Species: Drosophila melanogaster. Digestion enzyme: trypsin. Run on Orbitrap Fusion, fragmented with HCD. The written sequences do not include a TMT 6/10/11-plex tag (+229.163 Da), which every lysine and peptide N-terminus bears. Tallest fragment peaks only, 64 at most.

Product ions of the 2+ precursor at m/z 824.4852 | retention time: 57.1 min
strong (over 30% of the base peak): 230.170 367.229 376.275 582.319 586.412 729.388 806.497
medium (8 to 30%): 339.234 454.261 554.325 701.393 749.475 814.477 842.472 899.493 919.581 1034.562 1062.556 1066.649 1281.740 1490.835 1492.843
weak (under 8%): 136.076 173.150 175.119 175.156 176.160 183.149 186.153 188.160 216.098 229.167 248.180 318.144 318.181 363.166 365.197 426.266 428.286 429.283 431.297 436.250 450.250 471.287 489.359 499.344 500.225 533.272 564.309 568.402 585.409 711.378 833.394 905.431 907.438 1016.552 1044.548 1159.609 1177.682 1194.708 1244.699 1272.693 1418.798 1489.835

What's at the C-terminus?
The residue is lysine (K).

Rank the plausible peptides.
#1 HSQFIGYPIK	99%

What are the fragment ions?
376.28: y1 +K, 489.36: y2 +I, 586.41: y3 +P, 749.48: y4 +Y, 806.50: y5 +G, 919.58: y6 +I, 1066.65: y7 +F, 1194.71: y8 +Q, 1281.74: y9 +S, 367.23: b1 +H, 454.26: b2 +S, 582.32: b3 +Q, 729.39: b4 +F, 842.47: b5 +I, 899.49: b6 +G, 450.25: b6(2+), 1062.56: b7 +Y, 1159.61: b8 +P, 1272.69: b9 +I, 568.40: y3-H2O, 1177.68: y8-NH3, 436.25: b2-H2O, 564.31: b3-H2O, 711.38: b4-H2O, 1044.55: b7-H2O, 339.23: a1, 426.27: a2, 554.33: a3, 701.39: a4, 814.48: a5, 1034.56: a7, 1244.70: a9, 216.10: int(SQ), 318.14: int(GYP), 318.18: int(FIG), 363.17: int(SQF), 136.08: Imm-Y, 230.17: whole tag

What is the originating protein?
Heat shock protein 83 (Hsp83, P02828), residues 198 to 207.

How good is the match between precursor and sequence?
The m/z should be 824.4848 in theory, so the error is +0.5 ppm.

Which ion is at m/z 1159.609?
m/z 1159.609 is labelled b8, which refers to the first 8 residues (HSQFIGYP), charge 1+.

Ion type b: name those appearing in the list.
b1, b2, b3, b4, b5, b6, b7, b8 and b9.